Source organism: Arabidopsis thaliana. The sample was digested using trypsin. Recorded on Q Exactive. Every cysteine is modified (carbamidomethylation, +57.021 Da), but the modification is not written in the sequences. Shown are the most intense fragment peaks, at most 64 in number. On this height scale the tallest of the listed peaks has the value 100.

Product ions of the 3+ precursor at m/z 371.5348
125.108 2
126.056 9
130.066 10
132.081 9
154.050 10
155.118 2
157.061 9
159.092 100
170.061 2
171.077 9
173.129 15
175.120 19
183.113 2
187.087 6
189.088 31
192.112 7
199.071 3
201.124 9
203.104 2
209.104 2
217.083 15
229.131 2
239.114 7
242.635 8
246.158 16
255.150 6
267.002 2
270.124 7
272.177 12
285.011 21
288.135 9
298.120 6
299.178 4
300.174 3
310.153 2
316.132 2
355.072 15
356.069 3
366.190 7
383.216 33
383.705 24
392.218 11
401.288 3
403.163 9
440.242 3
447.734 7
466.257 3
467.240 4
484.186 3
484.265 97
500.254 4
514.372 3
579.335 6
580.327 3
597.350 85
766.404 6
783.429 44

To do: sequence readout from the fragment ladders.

The precursor ion (m/z 371.5348, charge 3+) has a neutral mass of 1111.583 Da.

y-ion series, C-terminus onward, starting at 19.018 (water plus a proton):
y1 175.120: +156.102 = R
y2 246.158: +71.038 = A
y3 383.216: +137.058 = H
y4 484.265: +101.049 = T
y5 597.350: +113.085 = L/I
y6 783.429: +186.079 = W
Gap between the last y ion and the whole peptide (MH+): 329.16 = a stretch that the mass alone does not identify

That gives (329.16 Da)WLTHAR; these steps do not settle the rest. L is written for L/I.

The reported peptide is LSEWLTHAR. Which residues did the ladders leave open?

Gap 329.16 -> LSE (329.159)
Its calculated mass is 1111.577 Da, and the precursor gives 1111.583.

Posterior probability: 99%
Ions assigned: imm. W (159.092) | a2 (173.129) | y1 (175.120) | b2-H2O (183.113) | SE-CO internal (189.088) | y3++ (192.112) | SE-H2O internal (199.071) | b2 (201.124) | HA internal (209.104) | SE internal (217.083) | y2-NH3 (229.131) | TH internal (239.114) | y4++ (242.635) | y2 (246.158) | WL-CO internal (272.177) | EW-CO internal (288.135) | EW-H2O internal (298.120) | y5++ (299.178) | WL internal (300.174) | THA internal (310.153) | EW internal (316.132) | y3-NH3 (366.190) | y3 (383.216) | y6-NH3++ (383.705) | y6++ (392.218) | SEW internal (403.163) | y7-H2O++ (447.734) | y4-H2O (466.257) | y4-NH3 (467.240) | y4 (484.265) | y8++ (500.254) | y5-H2O (579.335) | y5-NH3 (580.327) | y5 (597.350) | y6-NH3 (766.404) | y6 (783.429)